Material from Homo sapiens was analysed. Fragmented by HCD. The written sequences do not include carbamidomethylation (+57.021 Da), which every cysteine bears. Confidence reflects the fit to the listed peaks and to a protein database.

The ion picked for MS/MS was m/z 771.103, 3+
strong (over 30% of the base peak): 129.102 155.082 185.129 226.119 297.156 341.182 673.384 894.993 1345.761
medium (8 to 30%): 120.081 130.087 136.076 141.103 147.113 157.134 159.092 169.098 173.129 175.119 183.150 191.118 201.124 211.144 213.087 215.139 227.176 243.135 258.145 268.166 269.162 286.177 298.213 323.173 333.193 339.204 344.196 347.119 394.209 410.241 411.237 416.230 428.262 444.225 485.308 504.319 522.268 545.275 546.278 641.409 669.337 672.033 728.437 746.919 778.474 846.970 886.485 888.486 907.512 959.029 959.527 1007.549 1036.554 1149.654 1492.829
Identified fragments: y1 +K (147.113), y4 +PLQ (485.308), y5 +R (641.409), y6 +H (778.474), y7 +E (907.512), y8 +E (1036.554), y11 +PVL (1345.761), y11^2+ (673.384), y12 +F (1492.829), y12^2+ (746.919), y15^2+ +PAQ (894.993), y17^2+ +GA (959.029), y18^2+ +P (1007.549), y18^3+ (672.033), b2 +LA (185.129), b3 +L (298.213), y1-18 (129.102), y1-17 (130.087), y2-17 (258.145), y15-17^2+ (886.485), a2 (157.134), AP-28 internal (141.103), PG internal (155.082), AP internal (169.098), LP-28 internal (183.150), LP internal (211.144), LE-28 internal (215.139), PGA internal (226.119), LE internal (243.135), LPG internal (268.166), PAQ internal (297.156), PGAP internal (323.173), PLQ internal (339.204), FPV internal (344.196), PGAPA internal (394.209), PAQF internal (444.225), PGAPAQ internal (522.268), imm(F) (120.081), y17^2+ M+1 (959.527)
Potential peptides: {"LALPGAPAQFPVLEEHRPLQK": 0.99}
Modifications: none
Chemical formula: C107H171N29O28
Calculated mass: 2310.2848 Da
Share of listed intensity explained: 73%
Taxon: Homo sapiens
Residues the ladder does not order: L1-A2, G5-A6, P7-Q9, P11-L13, P18-Q20